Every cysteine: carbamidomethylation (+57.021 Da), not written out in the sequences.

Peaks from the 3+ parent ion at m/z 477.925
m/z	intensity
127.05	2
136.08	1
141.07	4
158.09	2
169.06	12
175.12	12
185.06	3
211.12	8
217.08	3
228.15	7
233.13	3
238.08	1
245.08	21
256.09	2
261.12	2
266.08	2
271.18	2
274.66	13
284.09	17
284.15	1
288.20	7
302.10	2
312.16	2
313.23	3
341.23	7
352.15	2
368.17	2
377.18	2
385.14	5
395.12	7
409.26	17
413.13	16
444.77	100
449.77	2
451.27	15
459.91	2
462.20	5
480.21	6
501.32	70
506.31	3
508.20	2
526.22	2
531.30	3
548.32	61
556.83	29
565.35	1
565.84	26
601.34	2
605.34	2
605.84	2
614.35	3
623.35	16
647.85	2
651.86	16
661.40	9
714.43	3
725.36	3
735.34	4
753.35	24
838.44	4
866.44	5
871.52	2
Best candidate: EGDELARLPYLR
Certainty: very high, 99%
Mods: none; Share of listed intensity explained: 86%; Bond coverage: 11 of 11; Protein: Serine/threonine-protein kinase PLK1 (PLK1, P53350); Location: 501-512; Species: Homo sapiens; Stretches of unproven order: none
Fragment ions: 175.12 (y1) | 288.20 (y2) | 451.27 (y3) | 548.32 (y4) | 274.66 (y4^2) | 661.40 (y5) | 409.26 (y6^2) | 444.77 (y7^2) | 501.32 (y8^2) | 565.84 (y9^2) | 623.35 (y10^2) | 651.86 (y11^2) | 302.10 (b3) | 158.09 (y1-NH3) | 271.18 (y2-NH3) | 531.30 (y4-NH3) | 871.52 (y7-NH3) | 556.83 (y9-H2O^2) | 614.35 (y10-H2O^2) | 169.06 (b2-H2O) | 284.09 (b3-H2O) | 413.13 (b4-H2O) | 526.22 (b5-H2O) | 753.35 (b7-H2O) | 377.18 (b7-H2O^2) | 866.44 (b8-H2O) | 217.08 (int. DE-CO) | 228.15 (int. AR) | 233.13 (int. PY-CO) | 245.08 (int. DE) | 261.12 (int. PY) | 341.23 (int. LAR) | 136.08 (immonium Y)

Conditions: Sample: Homo sapiens. Digestion protease: trypsin. Fragmented by HCD.